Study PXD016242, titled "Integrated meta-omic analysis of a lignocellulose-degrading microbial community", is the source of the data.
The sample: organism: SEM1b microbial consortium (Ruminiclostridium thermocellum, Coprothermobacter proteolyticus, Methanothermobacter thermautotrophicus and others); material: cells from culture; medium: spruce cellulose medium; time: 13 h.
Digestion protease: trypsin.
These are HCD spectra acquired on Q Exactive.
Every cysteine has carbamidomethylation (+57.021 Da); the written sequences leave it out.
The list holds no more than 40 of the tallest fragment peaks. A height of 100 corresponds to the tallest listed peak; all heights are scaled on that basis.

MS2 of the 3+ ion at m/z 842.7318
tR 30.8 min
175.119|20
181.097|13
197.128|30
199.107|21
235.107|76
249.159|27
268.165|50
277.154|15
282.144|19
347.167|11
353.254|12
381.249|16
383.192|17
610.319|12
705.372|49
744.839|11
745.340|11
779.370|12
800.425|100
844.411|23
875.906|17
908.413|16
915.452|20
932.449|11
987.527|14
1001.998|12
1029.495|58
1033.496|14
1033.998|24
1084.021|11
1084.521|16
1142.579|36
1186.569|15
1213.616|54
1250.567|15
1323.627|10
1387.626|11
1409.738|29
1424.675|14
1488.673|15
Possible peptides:
1) DFPTTTIYVTHDQVEAM(ox)TLGDR [confident]
Modified residues: oxidation on M17
Elemental formula: C109H168N28O39S
Calculated monoisotopic mass: 2525.1744 Da
Matched intensity: 37%
Protein match: Sugar-binding transport ATP-binding protein (COPRO5265_0369, B5Y7I8)
Location: 182-203
Organism: Coprothermobacter proteolyticus
Order not fixed by the main ion series: D1-P3, Y8-V9, D12-V14, A16-L19, G20-D21
Fragment matches:
175.119: y1
347.167: y3
779.370: y7
908.413: y8
1250.567: y11
1387.626: y12
1488.673: y13
744.839: y13^2+
875.906: y15^2+
932.449: y16^2+
1033.496: y18^2+
1084.021: y19^2+
844.411: y8-CH4SO
1186.569: y11-CH4SO
1323.627: y12-CH4SO
1424.675: y13-CH4SO
235.107: a2
745.340: y13^2+ isotope
1033.998: y18^2+ isotope
1084.521: y19^2+ isotope